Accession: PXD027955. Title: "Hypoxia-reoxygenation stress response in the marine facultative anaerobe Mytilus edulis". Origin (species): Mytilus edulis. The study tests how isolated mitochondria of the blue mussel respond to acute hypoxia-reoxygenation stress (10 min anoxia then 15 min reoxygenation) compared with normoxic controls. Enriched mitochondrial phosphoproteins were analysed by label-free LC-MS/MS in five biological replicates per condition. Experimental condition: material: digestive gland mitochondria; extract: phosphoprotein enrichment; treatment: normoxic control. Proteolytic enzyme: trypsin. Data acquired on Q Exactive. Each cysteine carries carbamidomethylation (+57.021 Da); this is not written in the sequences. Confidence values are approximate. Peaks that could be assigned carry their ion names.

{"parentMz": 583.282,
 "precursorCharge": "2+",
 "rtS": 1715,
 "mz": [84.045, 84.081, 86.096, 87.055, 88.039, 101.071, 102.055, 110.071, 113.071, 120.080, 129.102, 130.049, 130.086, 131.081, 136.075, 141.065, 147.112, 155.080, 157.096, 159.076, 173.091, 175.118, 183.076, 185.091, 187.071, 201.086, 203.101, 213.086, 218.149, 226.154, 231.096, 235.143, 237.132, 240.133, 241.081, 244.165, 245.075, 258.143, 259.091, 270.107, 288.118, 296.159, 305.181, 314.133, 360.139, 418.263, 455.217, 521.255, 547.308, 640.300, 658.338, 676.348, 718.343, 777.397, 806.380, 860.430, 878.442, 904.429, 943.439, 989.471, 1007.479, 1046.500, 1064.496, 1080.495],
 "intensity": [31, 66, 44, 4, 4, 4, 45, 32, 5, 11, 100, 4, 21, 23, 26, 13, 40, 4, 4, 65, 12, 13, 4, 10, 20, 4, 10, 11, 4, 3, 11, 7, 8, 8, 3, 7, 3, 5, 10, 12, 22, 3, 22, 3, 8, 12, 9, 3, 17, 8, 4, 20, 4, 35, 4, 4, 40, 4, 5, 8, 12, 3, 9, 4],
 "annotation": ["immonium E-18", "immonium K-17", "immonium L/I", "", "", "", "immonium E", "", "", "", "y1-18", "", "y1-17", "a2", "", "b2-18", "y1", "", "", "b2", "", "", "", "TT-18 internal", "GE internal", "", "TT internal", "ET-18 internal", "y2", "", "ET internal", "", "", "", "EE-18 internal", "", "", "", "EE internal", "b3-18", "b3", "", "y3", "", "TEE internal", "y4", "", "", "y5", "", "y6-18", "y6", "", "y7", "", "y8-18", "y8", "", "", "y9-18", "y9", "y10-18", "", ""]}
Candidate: TGETTEELSAK (firm)
Formula: C47H80N12O22; Monoisotopic mass: 1164.5510 Da; Cleavages seen: 9 of 10; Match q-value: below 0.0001; Protein match: von Willebrand factor A domain-containing protein 8 (MEDL_28533, A0A8S3S2G1); Protein positions: 535-545